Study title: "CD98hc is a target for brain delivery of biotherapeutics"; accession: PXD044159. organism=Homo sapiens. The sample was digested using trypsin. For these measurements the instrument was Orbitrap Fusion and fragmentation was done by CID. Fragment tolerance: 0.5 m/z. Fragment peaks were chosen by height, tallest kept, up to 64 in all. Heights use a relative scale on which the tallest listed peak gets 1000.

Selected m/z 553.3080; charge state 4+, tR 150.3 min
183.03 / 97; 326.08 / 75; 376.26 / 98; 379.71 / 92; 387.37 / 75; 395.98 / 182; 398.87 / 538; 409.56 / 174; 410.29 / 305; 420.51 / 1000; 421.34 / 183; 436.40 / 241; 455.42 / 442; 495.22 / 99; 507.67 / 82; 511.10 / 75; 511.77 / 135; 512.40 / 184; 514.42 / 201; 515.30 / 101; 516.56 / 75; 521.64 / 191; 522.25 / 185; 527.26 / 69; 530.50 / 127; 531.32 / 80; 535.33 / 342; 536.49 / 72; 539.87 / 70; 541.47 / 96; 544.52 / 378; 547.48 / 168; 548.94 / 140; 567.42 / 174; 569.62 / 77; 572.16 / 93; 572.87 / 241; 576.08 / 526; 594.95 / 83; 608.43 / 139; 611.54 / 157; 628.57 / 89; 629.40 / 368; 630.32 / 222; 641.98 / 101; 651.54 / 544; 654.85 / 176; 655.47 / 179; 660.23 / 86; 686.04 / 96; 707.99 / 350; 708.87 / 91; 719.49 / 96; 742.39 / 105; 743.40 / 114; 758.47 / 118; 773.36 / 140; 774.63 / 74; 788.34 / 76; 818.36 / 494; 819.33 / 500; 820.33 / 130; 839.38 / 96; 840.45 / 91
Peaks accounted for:
- y1+ +K[TMT6plex], 376.26
- y4++ +PHW, 398.87
- y5++ +L, 455.42
- y7++ +QL, 576.08
- y8++ +A, 611.54
- y9++ +S, 654.85
- y10++ +E, 719.49
- b4+, 773.36
- b4++, 387.37
- b8++, 594.95
- b9++ +L, 651.54
- b10++ +L, 707.99
- precursor-H2O++++, 548.94
Best hit: [TMT6plex]-LWDEESAQLLPHWK[TMT6plex]
Confidence in the match: 99%
PTMs: a TMT 6/10/11-plex tag on the N-terminus and a TMT 6/10/11-plex tag on K14 | Formula: C98[13C]8H158N22[15N]2O27 | Error: +4.1 ppm | Intensity explained: 28% | Backbone bonds with an ion: 8 of 13 | Source protein: Protein phosphatase Slingshot homolog 3 (SSH3, Q8TE77) | Location: 380-393 | Organism: Homo sapiens | Neutral mass: 2209.203 Da | Order taken from the database: L1-E4, P11-W13